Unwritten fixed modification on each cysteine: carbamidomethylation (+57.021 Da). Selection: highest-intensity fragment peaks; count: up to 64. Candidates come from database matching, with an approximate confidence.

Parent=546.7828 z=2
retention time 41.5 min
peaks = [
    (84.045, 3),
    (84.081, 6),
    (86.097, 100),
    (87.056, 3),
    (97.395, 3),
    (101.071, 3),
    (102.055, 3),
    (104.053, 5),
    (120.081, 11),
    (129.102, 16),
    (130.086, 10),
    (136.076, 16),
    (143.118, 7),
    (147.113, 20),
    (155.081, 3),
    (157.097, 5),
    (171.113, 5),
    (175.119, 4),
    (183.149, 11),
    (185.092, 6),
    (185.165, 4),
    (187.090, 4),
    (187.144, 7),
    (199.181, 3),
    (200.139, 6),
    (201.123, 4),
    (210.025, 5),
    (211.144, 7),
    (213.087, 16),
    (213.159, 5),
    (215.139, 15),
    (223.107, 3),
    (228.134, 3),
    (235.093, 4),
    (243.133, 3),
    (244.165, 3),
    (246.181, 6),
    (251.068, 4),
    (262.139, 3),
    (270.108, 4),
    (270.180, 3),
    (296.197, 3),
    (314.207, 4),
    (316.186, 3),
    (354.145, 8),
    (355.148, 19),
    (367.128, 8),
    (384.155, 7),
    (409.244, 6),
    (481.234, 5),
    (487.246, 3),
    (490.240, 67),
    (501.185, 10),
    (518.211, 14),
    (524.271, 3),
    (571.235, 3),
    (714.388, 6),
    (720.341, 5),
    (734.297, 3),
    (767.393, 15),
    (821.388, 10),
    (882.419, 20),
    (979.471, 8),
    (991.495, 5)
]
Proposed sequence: LPDGSVDYVK
Estimated confidence: 99%
Other possibilities: n/a
Elemental formula: C49H77N11O17
Monoisotopic mass: 1091.5499 Da
Mass error: +1.1 ppm
Bonds covered: 7 of 9
Protein: Glutamate dehydrogenase (PLOB_00004696, A0ABN8N6Z8)
Taxon: Porites lobata
Measured neutral mass: 1091.551 Da
Residues whose order the peaks leave open: G4-V6
Labelled peaks:
m/z 84.081: immonium K-NH3
m/z 86.097: immonium L/I
m/z 129.102: y1-H2O
m/z 130.086: y1-NH3
m/z 136.076: immonium Y
m/z 147.113: y1
m/z 183.149: a2
m/z 185.092: internal PD-CO
m/z 211.144: b2
m/z 213.087: internal PD
m/z 246.181: y2
m/z 270.108: internal PDG
m/z 409.244: y3
m/z 481.234: y9-H2O 2+
m/z 490.240: y9 2+
m/z 524.271: y4
m/z 571.235: internal PDGSVD
m/z 767.393: y7
m/z 882.419: y8
m/z 979.471: y9

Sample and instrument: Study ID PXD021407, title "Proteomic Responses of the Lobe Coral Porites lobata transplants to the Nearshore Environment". The sample was prepared from Porites lobata. Recorded for this sample: material: coral fragment; extract: host S9 post-mitochondrial protein fraction, tryptic digest. Digestion enzyme: trypsin. Fragmentation by HCD; spectra measured on Q Exactive.